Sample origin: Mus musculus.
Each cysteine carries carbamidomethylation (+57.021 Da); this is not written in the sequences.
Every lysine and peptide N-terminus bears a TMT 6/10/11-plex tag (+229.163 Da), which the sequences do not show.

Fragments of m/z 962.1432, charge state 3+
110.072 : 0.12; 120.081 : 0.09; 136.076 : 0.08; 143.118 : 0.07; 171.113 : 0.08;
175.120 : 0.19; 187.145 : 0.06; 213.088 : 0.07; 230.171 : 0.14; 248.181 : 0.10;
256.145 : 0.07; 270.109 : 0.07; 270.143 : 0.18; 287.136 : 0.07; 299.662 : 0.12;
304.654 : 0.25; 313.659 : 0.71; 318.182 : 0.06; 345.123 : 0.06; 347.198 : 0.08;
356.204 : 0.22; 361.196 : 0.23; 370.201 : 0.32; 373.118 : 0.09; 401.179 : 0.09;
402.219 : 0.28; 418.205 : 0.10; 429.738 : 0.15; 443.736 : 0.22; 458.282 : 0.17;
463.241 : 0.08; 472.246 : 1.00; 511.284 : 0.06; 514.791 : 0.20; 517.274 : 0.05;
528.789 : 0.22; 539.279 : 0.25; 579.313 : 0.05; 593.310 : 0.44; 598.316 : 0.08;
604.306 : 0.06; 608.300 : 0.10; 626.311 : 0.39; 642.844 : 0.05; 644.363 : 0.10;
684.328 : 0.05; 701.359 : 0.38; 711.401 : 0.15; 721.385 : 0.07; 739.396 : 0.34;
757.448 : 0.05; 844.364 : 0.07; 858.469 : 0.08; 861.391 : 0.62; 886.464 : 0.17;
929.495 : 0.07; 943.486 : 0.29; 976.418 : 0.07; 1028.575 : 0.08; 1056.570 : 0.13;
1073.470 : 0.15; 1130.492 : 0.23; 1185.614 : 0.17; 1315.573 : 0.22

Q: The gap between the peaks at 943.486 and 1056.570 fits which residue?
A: Subtraction gives 113.084, which matches the residue mass of leucine or isoleucine (L/I) (113.084).

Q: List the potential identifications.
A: GN[Deamidated]HSLFGLEVATLGQGPDCPSVNER (99%)

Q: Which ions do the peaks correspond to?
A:
mz,ion
110.072,imm(H)
120.081,imm(F)
143.118,int. GL-CO
171.113,int. GL
175.120,y1
213.088,int. PD
230.171,tag ion
270.109,int. GPD
270.143,b3 2+
287.136,y2-NH3
304.654,b4-H2O 2+
313.659,b4 2+
318.182,int. LFG
345.123,int. CPS
361.196,b5-H2O 2+
370.201,b5 2+
373.118,int. PDC
401.179,y3-NH3
402.219,b2
418.205,y3
443.736,b6 2+
463.241,b7-H2O 2+
472.246,b7 2+
511.284,a3
517.274,y4
528.789,b8 2+
539.279,b3
593.310,b9 2+
598.316,a4
604.306,y5
608.300,b4-H2O
626.311,b4
642.844,b10 2+
684.328,y6-NH3
701.359,y6
711.401,a5
721.385,b5-H2O
739.396,b5
844.364,y7-NH3
858.469,a6
861.391,y7
886.464,b6
943.486,b7
976.418,y8
1028.575,a8
1056.570,b8
1073.470,y9
1130.492,y10
1185.614,b9
1315.573,y12

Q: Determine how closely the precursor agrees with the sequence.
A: Calculated m/z 962.1414 implies an error of +1.9 ppm.

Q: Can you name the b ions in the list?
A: b2, b3, b4, b5, b6, b7, b8, b9 and b10.

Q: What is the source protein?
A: Glycosylated lysosomal membrane protein (Glmp, Q9JHJ3), residues 227 to 251.